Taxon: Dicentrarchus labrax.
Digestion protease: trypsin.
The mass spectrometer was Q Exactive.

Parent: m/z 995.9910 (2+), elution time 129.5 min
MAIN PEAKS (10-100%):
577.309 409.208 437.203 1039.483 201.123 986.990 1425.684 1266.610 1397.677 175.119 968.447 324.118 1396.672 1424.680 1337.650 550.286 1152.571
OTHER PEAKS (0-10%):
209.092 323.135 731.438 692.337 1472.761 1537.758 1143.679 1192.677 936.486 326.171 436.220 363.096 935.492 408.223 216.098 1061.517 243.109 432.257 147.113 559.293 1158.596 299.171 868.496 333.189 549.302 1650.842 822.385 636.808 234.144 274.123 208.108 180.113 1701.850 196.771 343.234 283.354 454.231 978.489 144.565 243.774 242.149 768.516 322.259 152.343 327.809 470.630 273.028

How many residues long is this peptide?
Length: 18 residues.

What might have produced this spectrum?
QPDILSANLAFEDPSAFR
Certainty: highly likely, 90%
Close rivals: none

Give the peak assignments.
| m/z | ion |
|---|---|
| 175.119 | y1 |
| 577.309 | y5 |
| 692.337 | y6 |
| 968.447 | y8 |
| 1039.483 | y9 |
| 1152.571 | y10 |
| 1266.610 | y11 |
| 1337.650 | y12 |
| 1424.680 | y13 |
| 1537.758 | y14 |
| 1650.842 | y15 |
| 454.231 | b4 |
| 559.293 | y5-H2O |
| 208.108 | b2-H2O |
| 209.092 | b2-NH3 |
| 323.135 | b3-H2O |
| 324.118 | b3-NH3 |
| 436.220 | b4-H2O |
| 437.203 | b4-NH3 |
| 549.302 | b5-H2O |
| 550.286 | b5-NH3 |
| 1396.672 | b13-H2O |
| 986.990 | precursor-H2O²⁺ |
| 201.123 | int. LS |
| 299.171 | int. ANL |
| 326.171 | int. PDI |
| 1397.677 | b13-H2O M+1 |
| 1425.684 | y13 M+1 |